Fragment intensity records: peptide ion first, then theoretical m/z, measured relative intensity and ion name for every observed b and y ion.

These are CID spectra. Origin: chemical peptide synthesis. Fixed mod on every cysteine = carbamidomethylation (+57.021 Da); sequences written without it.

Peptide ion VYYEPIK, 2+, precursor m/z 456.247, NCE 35
147.113 ... 0.61 y1;
260.197 ... 0.08 y2;
263.139 ... 26.76 b2;
325.181 ... 0.31 y5++;
357.250 ... 1.99 y3;
406.713 ... 1.21 y6++;
426.202 ... 1.78 b3;
486.292 ... 2.92 y4;
555.245 ... 1.22 b4;
649.356 ... 100.00 y5;
652.298 ... 0.26 b5;
765.382 ... 1.99 b6;
812.419 ... 10.11 y6

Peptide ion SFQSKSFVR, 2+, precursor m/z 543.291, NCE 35
175.119 ... 9.69 y1;
235.108 ... 13.45 b2;
274.187 ... 3.45 y2;
289.650 ... 0.19 b5++;
318.695 ... 0.49 y5++;
333.166 ... 2.15 b6++;
362.211 ... 1.10 y6++;
363.166 ... 6.15 b3;
421.256 ... 13.78 y3;
426.240 ... 34.62 y7++;
450.198 ... 13.01 b4;
456.235 ... 0.94 b8++;
499.775 ... 21.75 y8++;
508.288 ... 73.14 y4;
578.293 ... 3.48 b5;
636.383 ... 28.52 y5;
665.325 ... 4.06 b6;
723.415 ... 100.00 y6;
812.394 ... 1.95 b7;
851.473 ... 43.29 y7;
911.462 ... 10.61 b8;
998.542 ... 0.21 y8

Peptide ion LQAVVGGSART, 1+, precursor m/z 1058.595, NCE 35
313.187 ... 3.29 b3;
347.204 ... 2.49 y3;
412.255 ... 13.06 b4;
434.236 ... 0.57 y4;
491.257 ... 3.74 y5;
511.324 ... 11.74 b5;
548.279 ... 4.55 y6;
568.345 ... 3.97 b6;
625.367 ... 2.32 b7;
647.347 ... 5.92 y7;
712.399 ... 4.28 b8;
746.416 ... 5.45 y8;
783.436 ... 3.63 b9;
817.453 ... 11.84 y9;
939.537 ... 100.00 b10;
945.511 ... 3.14 y10

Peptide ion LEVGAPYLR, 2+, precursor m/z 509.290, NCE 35
175.119 ... 0.89 y1;
243.134 ... 59.47 b2;
274.663 ... 0.45 y4++;
288.203 ... 0.33 y2;
310.182 ... 0.61 y5++;
342.202 ... 16.53 b3;
388.227 ... 17.88 y7++;
399.224 ... 3.24 b4;
451.266 ... 0.77 y3;
452.748 ... 5.77 y8++;
470.261 ... 23.16 b5;
548.319 ... 51.27 y4;
567.314 ... 0.50 b6;
619.356 ... 8.23 y5;
676.378 ... 54.69 y6;
730.377 ... 0.39 b7;
775.446 ... 100.00 y7;
843.461 ... 1.77 b8;
904.489 ... 1.63 y8

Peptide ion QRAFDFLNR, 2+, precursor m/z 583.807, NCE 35
175.119 ... 2.40 y1;
252.140 ... 0.27 b4++;
275.161 ... 0.23 y4++;
285.167 ... 3.53 b2;
289.162 ... 1.86 y2;
356.204 ... 0.96 b3;
383.188 ... 0.31 b6++;
402.246 ... 2.52 y3;
406.208 ... 0.17 y6++;
439.730 ... 0.74 b7++;
496.751 ... 0.56 b8++;
503.272 ... 3.30 b4;
519.778 ... 1.64 y8++;
549.314 ... 100.00 y4;
618.299 ... 80.03 b5;
664.341 ... 6.23 y5;
765.368 ... 5.00 b6;
811.410 ... 4.53 y6;
878.452 ... 5.79 b7;
882.447 ... 14.55 y7;
992.495 ... 5.96 b8;
1038.548 ... 0.15 y8

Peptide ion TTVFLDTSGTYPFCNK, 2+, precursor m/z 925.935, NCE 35
261.156 ... 0.30 y2;
302.171 ... 0.47 b3;
421.186 ... 7.01 y3;
449.239 ... 1.67 b4;
537.240 ... 0.92 y9++;
562.324 ... 2.35 b5;
568.255 ... 1.65 y4;
645.277 ... 0.60 y11++;
665.308 ... 100.00 y5;
677.350 ... 3.81 b6;
775.353 ... 6.07 y13++;
778.398 ... 5.16 b7;
824.887 ... 4.99 y14++;
828.371 ... 19.31 y6;
865.430 ... 6.36 b8;
875.411 ... 0.24 y15++;
929.419 ... 0.21 y7;
986.440 ... 21.37 y8;
1023.499 ... 7.48 b10;
1073.472 ... 10.37 y9;
1174.520 ... 7.23 y10;
1186.563 ... 19.98 b11;
1283.615 ... 0.65 b12;
1289.547 ... 11.19 y11;
1402.631 ... 3.33 y12;
1430.684 ... 3.35 b13;
1549.699 ... 1.63 y13;
1590.714 ... 2.26 b14;
1648.768 ... 0.24 y14;
1704.757 ... 1.33 b15

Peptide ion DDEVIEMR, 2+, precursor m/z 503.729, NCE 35
175.119 ... 16.89 y1;
231.061 ... 13.82 b2;
306.159 ... 10.75 y2;
324.181 ... 2.71 y5++;
360.104 ... 26.51 b3;
435.202 ... 40.01 y3;
446.216 ... 27.10 y7++;
459.172 ... 93.31 b4;
548.286 ... 100.00 y4;
572.256 ... 33.94 b5;
647.354 ... 33.42 y5;
701.299 ... 9.59 b6;
776.397 ... 21.47 y6;
832.339 ... 6.60 b7;
891.424 ... 0.21 y7

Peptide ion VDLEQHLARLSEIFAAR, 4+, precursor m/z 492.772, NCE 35
159.100 ... 0.11 y3++;
175.119 ... 0.43 y1;
215.103 ... 7.75 b2;
232.634 ... 3.53 y4++;
246.156 ... 1.86 y2;
289.176 ... 0.58 y5++;
317.193 ... 7.97 y3;
328.187 ... 0.78 b3;
353.698 ... 0.10 y6++;
361.677 ... 0.75 b6++;
392.556 ... 0.03 b10+++;
397.214 ... 0.10 y7++;
421.567 ... 0.04 b11+++;
457.229 ... 0.85 b4;
461.933 ... 1.00 y12+++;
464.262 ... 10.91 y4;
464.581 ... 10.91 b12+++;
502.275 ... 0.64 b13+++;
531.788 ... 0.50 b9++;
531.806 ... 0.50 y9++;
547.634 ... 8.17 y14+++;
551.298 ... 0.83 b14+++;
567.325 ... 3.41 y10++;
574.977 ... 0.21 b15+++;
577.346 ... 0.91 y5;
588.330 ... 0.46 b10++;
623.671 ... 0.38 y16+++;
623.867 ... 100.00 y11++;
631.846 ... 0.26 b11++;
692.396 ... 1.10 y12++;
696.367 ... 16.61 b12++;
706.388 ... 0.55 y6;
722.347 ... 0.16 b6;
752.910 ... 13.81 b13++;
756.426 ... 1.31 y13++;
793.420 ... 0.37 y7;
820.947 ... 0.26 y14++;
826.444 ... 1.33 b14++;
835.431 ... 0.04 b7;
861.962 ... 0.04 b15++;
906.468 ... 0.14 b8;
906.504 ... 0.14 y8;
1175.653 ... 0.01 b10;
1262.685 ... 0.01 b11;
1391.728 ... 0.01 b12

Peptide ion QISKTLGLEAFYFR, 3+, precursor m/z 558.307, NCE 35
175.119 ... 2.86 y1;
229.142 ... 0.11 b4++;
242.150 ... 4.43 b2;
243.129 ... 3.49 y3++;
316.663 ... 14.33 y4++;
322.187 ... 31.18 y2;
329.182 ... 0.73 b3;
336.208 ... 0.40 b6++;
352.182 ... 12.43 y5++;
416.703 ... 8.25 y6++;
421.261 ... 4.07 b8++;
457.277 ... 2.48 b4;
473.245 ... 5.21 y7++;
485.251 ... 84.86 y3;
501.756 ... 4.47 y8++;
521.301 ... 18.01 b10++;
558.298 ... 0.77 y9++;
558.325 ... 0.77 b5;
594.835 ... 9.58 b11++;
608.822 ... 1.65 y10++;
632.319 ... 100.00 y4;
671.409 ... 1.37 b6;
672.869 ... 3.16 y11++;
676.366 ... 3.03 b12++;
703.356 ... 88.38 y5;
716.385 ... 80.66 y12++;
728.430 ... 1.20 b7;
749.901 ... 1.50 b13++;
772.927 ... 2.17 y13++;
832.399 ... 39.14 y6;
841.514 ... 3.45 b8;
945.483 ... 3.84 y7;
970.557 ... 1.37 b9;
1002.504 ... 7.79 y8;
1041.594 ... 0.74 b10;
1115.588 ... 0.55 y9;
1188.662 ... 0.05 b11;
1216.636 ... 0.56 y10

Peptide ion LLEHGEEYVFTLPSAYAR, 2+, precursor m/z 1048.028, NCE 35
356.218 ... 0.07 b3;
409.219 ... 3.09 y3;
480.257 ... 1.60 y4;
493.277 ... 5.81 b4;
513.274 ... 0.09 y9++;
550.298 ... 3.85 b5;
567.289 ... 3.38 y5;
609.295 ... 0.16 b10++;
644.340 ... 0.56 y11++;
664.341 ... 100.00 y6;
679.341 ... 11.06 b6;
708.862 ... 0.31 y12++;
716.361 ... 1.10 b12++;
764.888 ... 1.10 b13++;
773.383 ... 0.68 y13++;
777.425 ... 27.37 y7;
801.894 ... 1.40 y14++;
808.384 ... 20.12 b7;
808.404 ... 20.12 b14++;
870.423 ... 47.97 y15++;
878.473 ... 35.67 y8;
925.454 ... 6.01 b16++;
934.944 ... 11.80 y16++;
960.973 ... 0.66 b17++;
971.447 ... 30.42 b8;
991.486 ... 6.50 y17++;
1025.542 ... 75.73 y9;
1070.515 ... 37.48 b9;
1124.610 ... 32.54 y10;
1217.584 ... 24.02 b10;
1287.673 ... 25.54 y11;
1318.631 ... 15.27 b11;
1416.716 ... 18.38 y12;
1431.715 ... 26.64 b12;
1528.768 ... 1.35 b13;
1545.758 ... 8.28 y13;
1602.780 ... 25.34 y14;
1615.800 ... 0.87 b14;
1686.837 ... 1.59 b15;
1739.839 ... 1.25 y15;
1849.901 ... 1.12 b16;
1868.881 ... 0.46 y16;
1920.938 ... 2.35 b17

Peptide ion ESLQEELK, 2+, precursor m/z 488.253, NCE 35
147.113 ... 9.72 y1;
217.082 ... 1.88 b2;
260.197 ... 16.16 y2;
323.674 ... 3.20 y5++;
330.166 ... 1.61 b3;
380.216 ... 13.07 y6++;
389.239 ... 29.20 y3;
423.732 ... 2.18 y7++;
458.225 ... 3.43 b4;
518.282 ... 100.00 y4;
587.267 ... 1.56 b5;
646.341 ... 27.15 y5;
716.310 ... 1.61 b6;
759.425 ... 6.07 y6;
829.394 ... 2.24 b7;
846.457 ... 0.45 y7

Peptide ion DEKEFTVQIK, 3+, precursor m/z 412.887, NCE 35
147.113 ... 15.10 y1;
187.090 ... 6.25 b3++;
194.631 ... 1.86 y3++;
244.166 ... 17.76 y4++;
245.077 ... 24.45 b2;
260.197 ... 8.86 y2;
294.689 ... 22.75 y5++;
325.145 ... 12.95 b5++;
368.224 ... 54.88 y6++;
373.172 ... 11.03 b3;
375.669 ... 51.12 b6++;
388.255 ... 40.62 y3;
487.324 ... 100.00 y4;
489.232 ... 11.11 b8++;
496.792 ... 71.29 y8++;
502.214 ... 8.37 b4;
545.774 ... 14.49 b9++;
561.314 ... 5.43 y9++;
588.372 ... 28.42 y5;
649.283 ... 13.57 b5;
735.440 ... 1.54 y6;
750.330 ... 10.73 b6;
849.399 ... 1.53 b7;
864.483 ... 0.97 y7;
977.457 ... 2.07 b8